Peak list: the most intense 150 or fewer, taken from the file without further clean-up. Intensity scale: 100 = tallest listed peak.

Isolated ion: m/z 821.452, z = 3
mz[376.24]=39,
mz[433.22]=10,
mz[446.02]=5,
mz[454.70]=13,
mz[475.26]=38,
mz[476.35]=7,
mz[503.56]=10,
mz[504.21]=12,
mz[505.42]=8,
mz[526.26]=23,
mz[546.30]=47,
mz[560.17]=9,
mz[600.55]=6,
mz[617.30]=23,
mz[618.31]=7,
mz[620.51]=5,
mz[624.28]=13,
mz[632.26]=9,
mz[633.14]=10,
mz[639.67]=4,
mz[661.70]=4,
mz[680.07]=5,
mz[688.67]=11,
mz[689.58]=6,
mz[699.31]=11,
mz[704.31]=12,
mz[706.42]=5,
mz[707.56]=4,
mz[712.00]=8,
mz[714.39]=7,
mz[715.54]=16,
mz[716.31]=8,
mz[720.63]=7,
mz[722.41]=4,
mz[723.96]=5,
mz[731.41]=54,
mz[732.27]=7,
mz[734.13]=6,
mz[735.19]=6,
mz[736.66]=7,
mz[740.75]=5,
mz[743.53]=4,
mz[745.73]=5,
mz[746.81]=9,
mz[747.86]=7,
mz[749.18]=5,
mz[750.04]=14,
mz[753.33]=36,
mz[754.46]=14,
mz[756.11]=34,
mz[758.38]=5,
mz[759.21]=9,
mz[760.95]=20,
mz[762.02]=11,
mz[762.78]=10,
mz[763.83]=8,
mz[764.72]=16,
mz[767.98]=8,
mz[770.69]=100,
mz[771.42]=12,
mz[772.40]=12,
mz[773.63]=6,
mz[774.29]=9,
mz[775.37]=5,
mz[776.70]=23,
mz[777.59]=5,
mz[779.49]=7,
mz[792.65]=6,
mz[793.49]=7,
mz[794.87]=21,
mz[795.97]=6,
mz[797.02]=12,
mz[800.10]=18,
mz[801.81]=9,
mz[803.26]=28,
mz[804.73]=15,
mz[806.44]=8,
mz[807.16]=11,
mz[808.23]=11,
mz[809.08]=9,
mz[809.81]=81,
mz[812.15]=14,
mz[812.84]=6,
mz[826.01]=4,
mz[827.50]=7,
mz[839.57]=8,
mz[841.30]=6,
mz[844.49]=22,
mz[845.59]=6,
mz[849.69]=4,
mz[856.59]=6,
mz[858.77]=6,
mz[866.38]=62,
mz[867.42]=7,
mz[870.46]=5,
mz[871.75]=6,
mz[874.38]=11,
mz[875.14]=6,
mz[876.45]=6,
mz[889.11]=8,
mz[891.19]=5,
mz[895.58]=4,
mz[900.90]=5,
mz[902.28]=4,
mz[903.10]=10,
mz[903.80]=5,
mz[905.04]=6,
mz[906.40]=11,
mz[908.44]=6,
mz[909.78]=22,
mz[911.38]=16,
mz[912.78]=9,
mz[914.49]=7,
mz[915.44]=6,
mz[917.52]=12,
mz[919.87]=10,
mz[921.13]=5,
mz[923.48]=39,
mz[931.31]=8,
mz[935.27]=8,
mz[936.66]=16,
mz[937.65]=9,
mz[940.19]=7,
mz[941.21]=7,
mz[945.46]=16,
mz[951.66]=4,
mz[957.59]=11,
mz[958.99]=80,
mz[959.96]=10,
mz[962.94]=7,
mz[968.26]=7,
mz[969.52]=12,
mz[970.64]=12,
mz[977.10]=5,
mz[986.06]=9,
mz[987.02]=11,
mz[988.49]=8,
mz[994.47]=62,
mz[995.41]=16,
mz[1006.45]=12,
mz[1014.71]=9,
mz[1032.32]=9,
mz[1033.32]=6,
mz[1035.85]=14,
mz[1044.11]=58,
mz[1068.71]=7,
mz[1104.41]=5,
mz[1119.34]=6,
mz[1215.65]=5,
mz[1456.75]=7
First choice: [TMT6plex]-RAS[Phospho]PVADIQEEILNAAVK[TMT6plex]
How sure: 0.99
Modifications: a TMT 6/10/11-plex tag on the N-terminus, phosphorylation on S3 and a TMT 6/10/11-plex tag on K18
Chemical formula: C99[13C]8H183N26[15N]2O35P
Calculated mass: 2461.3347 Da
Bond coverage: 10 of 17
Protein: Leukocyte immunoglobulin-like receptor subfamily B member 5 (LILRB5, O75023)
Taxon: Homo sapiens
Assigned peaks: y1+ (376.24) | b7-H3PO4++ (454.70) | y2+ (475.26) | y2+ 13C (476.35) | b3-H3PO4+ (526.26) | y3+ (546.30) | y4+ (617.30) | y4+ 13C (618.31) | b3+ or b9++ (624.28) | b4-NH3+ or b11-H3PO4++ (704.31) | y5-NH3+ (714.39) | b5-H3PO4+ (722.41) | y5+ (731.41) | y5+ 13C (732.27) | b11++ (753.33) | b12-H3PO4++ (760.95) | b6-H3PO4+ (793.49) | b12++ (809.81) | y6-NH3+ (827.50) | y6+ (844.49) | y6+ 13C (845.59) | b13++ (866.38) | b6-NH3+ or b14-H3PO4++ (874.38) | b7-H3PO4+ (908.44) | y15++ (919.87) | b14++ (923.48) | b16-H3PO4++ (945.46) | y7+ (957.59) | b15++ (958.99) | b16++ (994.47) | b7+ (1006.45) | b17++ (1044.11) | y9+ (1215.65) | y11+ (1456.75)

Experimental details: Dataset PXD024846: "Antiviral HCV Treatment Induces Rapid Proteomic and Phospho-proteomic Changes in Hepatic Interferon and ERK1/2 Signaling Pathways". The sample under study is from Homo sapiens. Sample conditions: material: liver biopsy; clinical group: chronic hepatitis C virus infection; treatment: before and after direct-acting antiviral therapy mixed in TMT plex. Spectrometer: Orbitrap Fusion. Fragment masses are of low resolution, good to about 0.5 m/z.